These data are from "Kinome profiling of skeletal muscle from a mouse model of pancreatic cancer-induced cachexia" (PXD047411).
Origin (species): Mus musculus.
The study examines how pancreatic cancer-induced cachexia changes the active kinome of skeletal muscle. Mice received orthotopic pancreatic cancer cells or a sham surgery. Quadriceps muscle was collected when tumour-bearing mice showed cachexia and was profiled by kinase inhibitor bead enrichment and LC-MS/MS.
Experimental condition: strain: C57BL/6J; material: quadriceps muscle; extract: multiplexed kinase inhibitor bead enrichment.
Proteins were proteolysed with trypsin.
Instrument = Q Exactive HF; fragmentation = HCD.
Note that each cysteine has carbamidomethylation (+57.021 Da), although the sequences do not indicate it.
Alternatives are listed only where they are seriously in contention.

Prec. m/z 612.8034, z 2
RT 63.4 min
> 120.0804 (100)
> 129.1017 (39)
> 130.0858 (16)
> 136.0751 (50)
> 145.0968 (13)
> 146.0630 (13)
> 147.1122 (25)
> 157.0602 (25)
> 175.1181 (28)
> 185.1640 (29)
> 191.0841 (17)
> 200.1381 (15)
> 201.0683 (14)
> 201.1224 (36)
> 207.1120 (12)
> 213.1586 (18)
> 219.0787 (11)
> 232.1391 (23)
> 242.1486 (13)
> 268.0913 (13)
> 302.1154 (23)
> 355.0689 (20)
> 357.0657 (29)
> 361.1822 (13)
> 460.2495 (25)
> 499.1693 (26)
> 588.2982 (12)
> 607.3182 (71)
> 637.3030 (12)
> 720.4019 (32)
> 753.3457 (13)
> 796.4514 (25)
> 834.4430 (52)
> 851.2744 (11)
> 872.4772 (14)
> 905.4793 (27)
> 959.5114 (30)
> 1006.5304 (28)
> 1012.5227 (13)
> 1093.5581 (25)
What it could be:
#1 MSTANLFVEGR - 0.99
PTMs: none | Molecular formula: C52H85N15O17S | Monoisotopic mass: 1223.5969 Da | Error: -3.8 ppm | Bond coverage: 10 of 10 | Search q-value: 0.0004 | Protein: Titin (Ttn, A2ASS6) | Position in protein: 3141-3151 | Termini: one end was not made by the enzyme | Residues whose order the peaks leave open: none
Peaks accounted for:
y(1) 175.1181
y(2) 232.1391
y(3) 361.1822
y(4) 460.2495
y(5) 607.3182
y(6) 720.4019
y(7) 834.4430
y(8) 905.4793
y(9) 1006.5304
y(10) 1093.5581
b(2) 219.0787
b(2)-H2O 201.0683
b(3)-H2O 302.1154
a(2) 191.0841
imm(F) 120.0804